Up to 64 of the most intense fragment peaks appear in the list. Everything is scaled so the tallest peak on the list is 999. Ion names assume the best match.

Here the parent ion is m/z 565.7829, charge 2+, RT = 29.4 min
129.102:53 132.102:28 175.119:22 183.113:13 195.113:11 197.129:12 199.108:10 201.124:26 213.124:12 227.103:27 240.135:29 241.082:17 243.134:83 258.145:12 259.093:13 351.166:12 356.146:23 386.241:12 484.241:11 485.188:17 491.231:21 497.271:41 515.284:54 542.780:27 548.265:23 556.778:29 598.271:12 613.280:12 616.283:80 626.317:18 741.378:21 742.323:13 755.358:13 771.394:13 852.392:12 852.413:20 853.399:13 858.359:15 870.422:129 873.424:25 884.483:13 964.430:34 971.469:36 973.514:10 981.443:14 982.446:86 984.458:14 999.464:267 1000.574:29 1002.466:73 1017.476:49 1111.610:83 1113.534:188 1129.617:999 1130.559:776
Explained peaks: y1 +L at 132.102, y5 at 616.283, y7 +KE at 873.424, y8 +E at 1002.466, b2 +KE at 258.145, b3 +K at 386.241, b4 +E at 515.284, b6 +PE at 741.378, b7 +E at 870.422, b8 +E at 999.464, y2-18 at 243.134, y5-18 at 598.271, y8-18 at 984.458, b2-18 at 240.135, b4-18 at 497.271, b7-18 at 852.413, b7-17 at 853.399, b8-17 at 982.446, b8-18^2 at 491.231, a8 at 971.469, parent-18^2 at 556.778, parent at 1130.559, internal EPE at 356.146, internal EKEP at 484.241, internal EPEE at 485.188
Suggested sequence: KEKEPEEEL
Probability correct: 0.99
Modified residues: none
Precursor mass error: +0.9 ppm
Explained intensity: 52%
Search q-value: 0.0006
Protein match: Fermitin family homolog 3 (FERMT3, Q86UX7)
Protein positions: 153-161
Taxon: Homo sapiens
Neutral mass: 1129.551 Da

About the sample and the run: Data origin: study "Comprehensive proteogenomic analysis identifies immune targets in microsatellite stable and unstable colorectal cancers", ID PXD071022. Species of origin: Homo sapiens. Sample conditions: material: primary tumor tissue (colon); clinical group: colorectal adenocarcinoma; extract: HLA class I peptides (W6/32 immunoprecipitation). Measurement was carried out with no protease digestion. Which instrument? Orbitrap Ascend.